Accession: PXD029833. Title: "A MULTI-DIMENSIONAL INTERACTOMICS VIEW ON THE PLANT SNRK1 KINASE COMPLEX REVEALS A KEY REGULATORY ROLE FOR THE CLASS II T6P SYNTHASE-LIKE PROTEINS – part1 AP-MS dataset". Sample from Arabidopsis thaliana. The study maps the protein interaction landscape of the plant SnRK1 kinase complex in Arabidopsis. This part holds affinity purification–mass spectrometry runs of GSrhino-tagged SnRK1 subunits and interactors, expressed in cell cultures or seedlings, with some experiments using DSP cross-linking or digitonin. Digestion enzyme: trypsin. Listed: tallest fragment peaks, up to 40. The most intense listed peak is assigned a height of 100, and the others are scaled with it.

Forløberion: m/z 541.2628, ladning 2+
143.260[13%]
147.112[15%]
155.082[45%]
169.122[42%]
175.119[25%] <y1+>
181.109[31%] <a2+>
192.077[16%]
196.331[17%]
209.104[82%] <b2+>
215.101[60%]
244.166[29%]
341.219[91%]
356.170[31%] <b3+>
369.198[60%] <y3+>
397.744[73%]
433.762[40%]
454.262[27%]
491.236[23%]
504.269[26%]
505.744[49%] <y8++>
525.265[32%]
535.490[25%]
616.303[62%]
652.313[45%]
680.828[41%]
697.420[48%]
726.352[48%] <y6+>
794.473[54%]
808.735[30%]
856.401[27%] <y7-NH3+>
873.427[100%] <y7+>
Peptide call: AHFELDHGR - confident
Modified residues: none; Elemental formula: C47H68N16O14; Mass error: +0.9 ppm